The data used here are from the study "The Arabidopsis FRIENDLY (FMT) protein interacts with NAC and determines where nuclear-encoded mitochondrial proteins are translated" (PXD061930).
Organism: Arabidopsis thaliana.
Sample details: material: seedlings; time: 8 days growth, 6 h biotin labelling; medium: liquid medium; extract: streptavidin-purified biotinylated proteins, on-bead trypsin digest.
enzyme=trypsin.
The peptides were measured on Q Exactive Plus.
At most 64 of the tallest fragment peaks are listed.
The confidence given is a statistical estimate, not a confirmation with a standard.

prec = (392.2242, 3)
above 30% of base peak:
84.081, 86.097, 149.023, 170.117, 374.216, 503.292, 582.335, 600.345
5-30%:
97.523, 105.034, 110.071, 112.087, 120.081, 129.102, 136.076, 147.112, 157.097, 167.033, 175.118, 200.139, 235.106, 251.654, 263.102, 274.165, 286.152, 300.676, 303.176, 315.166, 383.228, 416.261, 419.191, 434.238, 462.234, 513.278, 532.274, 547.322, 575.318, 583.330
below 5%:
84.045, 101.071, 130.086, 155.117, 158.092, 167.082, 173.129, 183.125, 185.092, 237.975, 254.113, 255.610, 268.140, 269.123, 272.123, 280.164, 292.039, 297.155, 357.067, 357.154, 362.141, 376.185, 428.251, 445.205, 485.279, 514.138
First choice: AKDFLPSLQR
Certainty: 0.99
PTMs: none | Mass error: +0.1 ppm | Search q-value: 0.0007 | Measured neutral mass: 1173.651 Da | Residues whose order the peaks leave open: A1-K2
Interpreted peaks: {"84.045": "imm(Q-NH3)", "84.081": "imm(K-NH3)", "86.097": "imm(L/I)", "101.071": "imm(Q)", "112.087": "imm(R-NH3)", "120.081": "imm(F)", "157.097": "PS-CO internal", "158.092": "y1-NH3", "167.082": "PS-H2O internal", "175.118": "y1", "185.092": "PS internal", "200.139": "b2", "235.106": "DF-CO internal", "263.102": "DF internal", "286.152": "y2-NH3", "297.155": "b3-H2O", "300.676": "y5²⁺", "303.176": "y2", "315.166": "b3", "376.185": "DFL internal", "416.261": "y3", "434.238": "a4", "445.205": "b4-NH3", "462.234": "b4", "485.279": "y4-H2O", "503.292": "y4", "547.322": "a5", "575.318": "b5", "582.335": "y5-H2O", "600.345": "y5"}